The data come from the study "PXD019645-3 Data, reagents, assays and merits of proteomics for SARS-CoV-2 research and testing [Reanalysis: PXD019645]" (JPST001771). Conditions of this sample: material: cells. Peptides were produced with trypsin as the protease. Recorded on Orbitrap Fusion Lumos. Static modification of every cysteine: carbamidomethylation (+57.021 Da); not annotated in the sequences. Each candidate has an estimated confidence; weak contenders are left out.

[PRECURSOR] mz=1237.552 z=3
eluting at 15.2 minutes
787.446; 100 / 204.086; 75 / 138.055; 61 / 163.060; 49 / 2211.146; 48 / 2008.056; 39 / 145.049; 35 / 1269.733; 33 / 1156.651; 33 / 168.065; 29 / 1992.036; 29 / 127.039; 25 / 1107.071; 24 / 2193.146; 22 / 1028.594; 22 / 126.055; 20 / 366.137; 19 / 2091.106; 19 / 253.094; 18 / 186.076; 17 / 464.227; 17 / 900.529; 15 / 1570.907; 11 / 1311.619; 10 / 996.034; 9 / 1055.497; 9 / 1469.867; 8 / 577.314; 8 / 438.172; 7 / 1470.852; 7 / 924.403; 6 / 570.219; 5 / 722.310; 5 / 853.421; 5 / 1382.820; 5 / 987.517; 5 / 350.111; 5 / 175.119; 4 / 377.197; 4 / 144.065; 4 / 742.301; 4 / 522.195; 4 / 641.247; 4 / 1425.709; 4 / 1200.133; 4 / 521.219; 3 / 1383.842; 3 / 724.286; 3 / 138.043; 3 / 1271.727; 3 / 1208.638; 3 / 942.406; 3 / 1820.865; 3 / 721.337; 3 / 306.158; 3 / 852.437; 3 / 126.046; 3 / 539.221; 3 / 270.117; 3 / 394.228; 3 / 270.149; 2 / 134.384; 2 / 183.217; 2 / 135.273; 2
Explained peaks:
ion	m/z
y1	175.12
y2	306.16
y3	377.20
y4	464.23
y5	577.31
y7	787.45
y7++	394.23
y8	900.53
y9	1028.59
y10	1156.65
y11	1269.73
y12	1382.82
y13	1469.87
y14	1570.91
b2	253.09
b4	438.17
b5	539.22
b5++	270.12
b3-NH3	350.11
b5-NH3	522.20
b7-H2O	721.34
b7-NH3	722.31
HexNAc fragment oxonium	138.06
HexNAc fragment oxonium	144.07
HexNAc-2H2O oxonium	168.07
HexNAc-H2O oxonium	186.08
HexNAc oxonium	204.09
HexHexNAc oxonium	366.14
Y0	2008.06
Y1	2211.15
Potential peptides:
- DHN[Glycan:HexNAc2Hex8]ATSILQQLPLLSAMR, probability 0.90
PTMs: an N-glycan of composition HexNAc2Hex8 on N3
Molecular formula: C150H252N28O77S
Monoisotopic mass: 3709.6385 Da
Bond coverage: 14 of 17
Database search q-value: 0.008
Precursor neutral mass: 3709.634 Da